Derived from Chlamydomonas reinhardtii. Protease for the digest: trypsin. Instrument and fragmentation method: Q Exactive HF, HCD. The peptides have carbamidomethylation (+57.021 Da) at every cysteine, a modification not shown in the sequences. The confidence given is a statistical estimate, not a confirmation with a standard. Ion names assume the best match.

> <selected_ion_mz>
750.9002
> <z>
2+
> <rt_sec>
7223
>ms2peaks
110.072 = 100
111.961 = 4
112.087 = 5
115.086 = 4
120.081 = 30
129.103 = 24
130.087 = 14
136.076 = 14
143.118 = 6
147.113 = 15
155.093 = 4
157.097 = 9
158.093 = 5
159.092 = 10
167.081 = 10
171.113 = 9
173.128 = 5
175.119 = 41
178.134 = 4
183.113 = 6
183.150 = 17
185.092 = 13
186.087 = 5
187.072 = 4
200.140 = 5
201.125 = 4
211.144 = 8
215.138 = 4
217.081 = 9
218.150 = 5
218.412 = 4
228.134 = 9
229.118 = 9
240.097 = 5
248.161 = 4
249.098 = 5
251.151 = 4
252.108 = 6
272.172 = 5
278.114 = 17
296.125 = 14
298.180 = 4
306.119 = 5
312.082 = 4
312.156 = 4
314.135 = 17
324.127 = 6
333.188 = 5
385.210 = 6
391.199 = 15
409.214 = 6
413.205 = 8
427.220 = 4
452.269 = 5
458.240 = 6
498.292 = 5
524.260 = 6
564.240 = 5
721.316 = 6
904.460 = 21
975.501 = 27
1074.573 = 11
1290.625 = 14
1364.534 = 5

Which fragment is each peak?
Imm-R-NH3 112.087
y1-NH3 158.093
Imm-W 159.092
y1 175.119
a2 183.150
int(GAG) 186.087
b2 211.144
int(VAG) 228.134
int(PSE-H2O) 296.125
b3 298.180
int(PSE) 314.135
y3 333.188
b4-H2O 409.214
int(PSEV) 413.205
b4 427.220
int(WLGT) 458.240
y9 904.460
y10 975.501
y11 1074.573
y13 1290.625

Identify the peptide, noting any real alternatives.
1. LPSEVAGAGSWLGTR 99%